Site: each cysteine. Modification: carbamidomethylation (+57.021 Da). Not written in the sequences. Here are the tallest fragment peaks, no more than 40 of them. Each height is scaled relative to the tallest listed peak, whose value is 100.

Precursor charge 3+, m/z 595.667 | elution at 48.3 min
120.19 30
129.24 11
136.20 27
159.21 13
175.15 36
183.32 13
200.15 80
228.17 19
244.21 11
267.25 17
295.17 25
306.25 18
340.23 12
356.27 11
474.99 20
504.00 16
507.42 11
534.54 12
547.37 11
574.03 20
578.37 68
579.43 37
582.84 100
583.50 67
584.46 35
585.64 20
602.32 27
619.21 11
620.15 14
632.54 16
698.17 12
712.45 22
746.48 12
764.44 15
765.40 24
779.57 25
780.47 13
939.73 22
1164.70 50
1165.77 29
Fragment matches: [(175.15, "y1 +R"), (244.21, "y4++ +ALQ"), (712.45, "y6 +KP"), (939.73, "y8 +NI"), (534.54, "y9++ +Q"), (1164.70, "y10 +P"), (582.84, "y10++"), (632.54, "y11++ +V"), (698.17, "y12++ +M"), (779.57, "y13++ +Y"), (228.17, "b2 +NI"), (200.15, "a2"), (136.20, "immonium Y"), (1165.77, "y10 iso1")]
Peptide call: NIYMVPQNIKPALQR (99%)
Molecular formula: C80H133N23O21S | Theoretical neutral mass: 1783.9767 Da | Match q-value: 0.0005 | Taxon: Homo sapiens | Measured neutral mass: 1783.979 Da | Order not shown by the fragments: N1-I2, N8-I9, K10-P11, A12-Q14

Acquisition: Material from Homo sapiens was analysed. Protease: trypsin. How were the spectra acquired? On Orbitrap Fusion, using HCD. Fragments were measured at unit resolution, so match them within 0.5 m/z.